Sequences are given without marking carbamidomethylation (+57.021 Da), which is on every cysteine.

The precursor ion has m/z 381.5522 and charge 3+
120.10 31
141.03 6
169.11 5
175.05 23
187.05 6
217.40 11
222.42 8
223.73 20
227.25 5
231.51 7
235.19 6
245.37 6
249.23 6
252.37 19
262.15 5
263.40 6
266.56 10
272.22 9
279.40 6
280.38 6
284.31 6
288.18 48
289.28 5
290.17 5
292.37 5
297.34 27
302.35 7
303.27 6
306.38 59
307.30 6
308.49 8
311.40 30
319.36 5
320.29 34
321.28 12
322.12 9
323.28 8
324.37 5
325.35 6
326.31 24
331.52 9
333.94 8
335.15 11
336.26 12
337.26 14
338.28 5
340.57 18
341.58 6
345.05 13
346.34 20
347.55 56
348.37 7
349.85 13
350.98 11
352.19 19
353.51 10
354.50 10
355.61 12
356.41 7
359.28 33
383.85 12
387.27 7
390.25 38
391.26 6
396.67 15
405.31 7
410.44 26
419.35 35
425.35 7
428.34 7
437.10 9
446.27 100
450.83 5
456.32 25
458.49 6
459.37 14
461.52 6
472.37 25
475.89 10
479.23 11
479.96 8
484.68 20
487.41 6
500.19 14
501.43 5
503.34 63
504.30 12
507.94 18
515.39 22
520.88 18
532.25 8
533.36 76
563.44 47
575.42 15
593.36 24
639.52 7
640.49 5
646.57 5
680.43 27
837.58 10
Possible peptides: {"QPRPAFSAIR": "99%"}
PTMs: none | Monoisotopic mass: 1141.6356 Da | Mass error: -0.7 ppm | Explained intensity: 27% | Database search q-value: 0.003 | Neutral mass: 1141.635 Da | Specificity: one end was not made by the enzyme
What each peak is: imm(F) = 120.10 | y1 = 175.05 | y4 2+ = 223.73 | y2 = 288.18 | y5 2+ = 297.34 | y3 = 359.28 | b7-H2O 2+ = 383.85 | b8-H2O 2+ = 419.35 | y4 = 446.27 | y8 2+ = 459.37 | b9-H2O 2+ = 475.89 | b4 = 479.23 | b9 2+ = 484.68 | y9 2+ = 507.94 | b5-H2O = 532.25 | y5 = 593.36

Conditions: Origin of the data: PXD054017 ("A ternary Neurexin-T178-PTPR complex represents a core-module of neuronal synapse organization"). Organisms in this study: Mus musculus and Rattus norvegicus. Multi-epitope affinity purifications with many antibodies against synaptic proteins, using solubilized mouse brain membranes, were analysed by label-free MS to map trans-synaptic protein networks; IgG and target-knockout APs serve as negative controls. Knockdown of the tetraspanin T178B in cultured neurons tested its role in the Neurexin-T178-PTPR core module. The digestion used trypsin. Fragment tolerance: 0.5 m/z.